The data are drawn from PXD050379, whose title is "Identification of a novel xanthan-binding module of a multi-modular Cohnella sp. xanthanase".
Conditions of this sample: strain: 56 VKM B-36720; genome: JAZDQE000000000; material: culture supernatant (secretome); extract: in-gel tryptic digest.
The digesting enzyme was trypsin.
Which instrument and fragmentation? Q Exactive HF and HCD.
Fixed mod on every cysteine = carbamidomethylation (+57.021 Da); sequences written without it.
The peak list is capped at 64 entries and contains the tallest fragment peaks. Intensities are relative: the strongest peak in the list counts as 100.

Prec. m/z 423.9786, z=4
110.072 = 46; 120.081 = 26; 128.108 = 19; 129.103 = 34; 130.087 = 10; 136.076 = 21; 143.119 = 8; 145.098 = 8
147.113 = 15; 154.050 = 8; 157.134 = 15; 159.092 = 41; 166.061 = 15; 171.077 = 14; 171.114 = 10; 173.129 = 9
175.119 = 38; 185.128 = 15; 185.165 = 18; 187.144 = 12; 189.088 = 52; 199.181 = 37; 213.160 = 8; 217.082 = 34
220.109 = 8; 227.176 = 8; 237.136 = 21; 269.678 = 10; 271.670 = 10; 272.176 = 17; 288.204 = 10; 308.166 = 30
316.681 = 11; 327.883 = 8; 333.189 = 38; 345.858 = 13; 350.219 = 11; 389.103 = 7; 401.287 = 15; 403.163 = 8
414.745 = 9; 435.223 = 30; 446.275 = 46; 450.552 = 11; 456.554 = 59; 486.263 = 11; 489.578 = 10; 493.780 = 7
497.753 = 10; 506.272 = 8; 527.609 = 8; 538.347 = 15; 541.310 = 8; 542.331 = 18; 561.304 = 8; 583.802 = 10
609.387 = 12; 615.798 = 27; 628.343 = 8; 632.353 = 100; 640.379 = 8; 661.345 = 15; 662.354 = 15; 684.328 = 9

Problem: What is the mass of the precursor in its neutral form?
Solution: 1691.885 Da, where the mass equals 4 times (m/z − 1.00728).

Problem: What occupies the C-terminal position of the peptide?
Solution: Arginine, symbol R.

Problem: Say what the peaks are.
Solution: 110.072 imm. H | 175.119 y1 | 199.181 a2 | 227.176 b2 | 269.678 y4++ | 288.204 y2 | 350.219 int(LVH) | 401.287 y3 | 456.554 y13+++ | 486.263 y9++ | 489.578 y14+++ | 538.347 y4 | 583.802 y12-CH4SO++ | 609.387 y5 | 615.798 y12++ | 684.328 y13++

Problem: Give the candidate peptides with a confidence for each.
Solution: LLVHGSDGASM[+15.9949]AHLLR, 0.99